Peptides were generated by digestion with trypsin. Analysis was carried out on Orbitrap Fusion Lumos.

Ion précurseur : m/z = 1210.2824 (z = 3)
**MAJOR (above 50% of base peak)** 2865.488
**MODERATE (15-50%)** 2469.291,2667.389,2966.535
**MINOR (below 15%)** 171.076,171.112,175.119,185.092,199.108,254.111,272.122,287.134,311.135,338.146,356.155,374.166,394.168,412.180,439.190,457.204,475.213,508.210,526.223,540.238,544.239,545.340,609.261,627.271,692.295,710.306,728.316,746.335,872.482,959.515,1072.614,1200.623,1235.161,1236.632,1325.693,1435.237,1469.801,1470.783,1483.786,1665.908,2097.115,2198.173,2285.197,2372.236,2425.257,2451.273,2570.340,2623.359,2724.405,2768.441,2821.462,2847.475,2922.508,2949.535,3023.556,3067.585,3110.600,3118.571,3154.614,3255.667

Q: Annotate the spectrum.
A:
175.12 → y1
545.34 → y5
872.48 → y8
959.52 → y9
1469.80 → y14
1665.91 → y16
2097.12 → y20
2198.17 → y21
2285.20 → y22
2372.24 → y23
2469.29 → y24
2570.34 → y25
2667.39 → y26
2768.44 → y27
2865.49 → y28
2966.54 → y29
1483.79 → y29²⁺
3067.59 → y30
3154.61 → y31
3255.67 → y32
374.17 → b5
475.21 → b6
2451.27 → y24-H2O
1325.69 → y26-NH3²⁺
2847.48 → y28-H2O
2949.54 → y29-NH3
356.16 → b5-H2O
457.20 → b6-H2O
544.24 → b7-H2O
746.34 → b9-H2O
171.11 → internal AV
185.09 → internal PS
199.11 → internal TP
254.11 → internal PSS-H2O
272.12 → internal PSS

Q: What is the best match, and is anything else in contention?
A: GGASTTSTTPTPTPSSTSTSRPVPTAQLSPTEISAVR (very strong, 99%)

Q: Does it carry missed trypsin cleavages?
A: None.

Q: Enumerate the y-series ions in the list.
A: y1, y5, y8, y9, y14, y16, y20, y21, y22, y23, y24, y25, y26, y27, y28, y29, y30, y31 and y32.

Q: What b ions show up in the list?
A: b5 and b6.